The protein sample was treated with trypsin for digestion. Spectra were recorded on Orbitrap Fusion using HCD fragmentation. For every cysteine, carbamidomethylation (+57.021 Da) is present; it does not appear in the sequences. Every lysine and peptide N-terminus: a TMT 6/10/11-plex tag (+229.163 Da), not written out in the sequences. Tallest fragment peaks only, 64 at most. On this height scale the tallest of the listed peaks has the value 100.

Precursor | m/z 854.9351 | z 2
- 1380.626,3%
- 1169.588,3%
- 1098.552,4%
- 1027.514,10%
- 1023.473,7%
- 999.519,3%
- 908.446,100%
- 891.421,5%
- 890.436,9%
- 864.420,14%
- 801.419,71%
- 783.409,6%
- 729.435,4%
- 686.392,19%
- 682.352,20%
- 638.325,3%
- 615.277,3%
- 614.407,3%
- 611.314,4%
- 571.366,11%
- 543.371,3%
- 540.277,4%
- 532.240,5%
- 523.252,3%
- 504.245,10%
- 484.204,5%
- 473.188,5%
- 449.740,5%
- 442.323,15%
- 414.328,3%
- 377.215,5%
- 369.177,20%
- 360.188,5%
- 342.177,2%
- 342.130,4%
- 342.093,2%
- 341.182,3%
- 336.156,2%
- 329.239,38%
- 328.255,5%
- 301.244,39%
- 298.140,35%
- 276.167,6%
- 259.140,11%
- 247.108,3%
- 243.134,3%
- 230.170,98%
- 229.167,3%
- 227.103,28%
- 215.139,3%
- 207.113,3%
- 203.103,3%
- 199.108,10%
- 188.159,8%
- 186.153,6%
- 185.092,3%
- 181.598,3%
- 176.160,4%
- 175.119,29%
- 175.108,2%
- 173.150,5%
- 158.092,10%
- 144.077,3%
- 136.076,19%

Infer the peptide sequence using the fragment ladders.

Precursor record: m/z 854.9351 | charge 2+ | neutral mass 1707.856 Da.

From the C-terminus, the y series, with water plus one proton (19.018) as its origin:
y1 175.119: +156.101 = R
y2 276.167: +101.048 = T
y3 377.215: +101.048 = T
y4 540.277: +163.062 = Y
y5 611.314: +71.037 = A
y6 682.352: +71.038 = A
y8 908.446: +226.094 = tentatively E + P, order unknown
y9 1023.473: +115.027 = D
y? 1380.626: +357.153 = a gap of unknown composition
MH+ - last y ion: 328.24 = V with the terminal +229.16

From a start of one proton (1.007), the b ions read from the N-terminal end:
b1 329.239: +328.232 = V with the terminal +229.16
b2 442.323: +113.084 = L/I
b3 571.366: +129.043 = E
b4 686.392: +115.026 = D
b5 801.419: +115.027 = D
b7 1027.514: +226.095 = tentatively E + P, order unknown
b8 1098.552: +71.038 = A
b9 1169.588: +71.036 = A

Together the steps give VLEDD[226.095]AAYTTR, with each open stretch written as its mass. Read L as L or I.

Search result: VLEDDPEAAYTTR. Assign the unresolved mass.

Gap 226.095 -> PE (226.095)
Total: 1707.852 Da calculated, 1707.856 Da from the precursor.

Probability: 0.99
Peak assignments: 136.076 immonium Y | 158.092 y1-NH3 | 175.108 int TT-CO | 175.119 y1 | 185.092 int TT-H2O | 199.108 int PE-CO | 203.103 int TT | 215.139 int LE-CO | 227.103 int PE | 230.170 intact tag | 243.134 int LE | 259.140 y2-NH3 | 276.167 y2 | 298.140 int PEA | 301.244 a1 | 329.239 b1 | 336.156 int AYT | 342.130 int DPE | 360.188 y3-NH3 | 369.177 int PEAA | 377.215 y3 | 414.328 a2 | 442.323 b2 | 473.188 int LEDD | 523.252 y4-NH3 | 532.240 int PEAAY | 540.277 y4 | 543.371 a3 | 571.366 b3 | 611.314 y5 | 682.352 y6 | 686.392 b4 | 783.409 b5-H2O | 801.419 b5 | 890.436 y8-H2O | 891.421 y8-NH3 | 908.446 y8 | 999.519 a7 | 1023.473 y9 | 1027.514 b7 | 1098.552 b8 | 1169.588 b9 | 1380.626 y12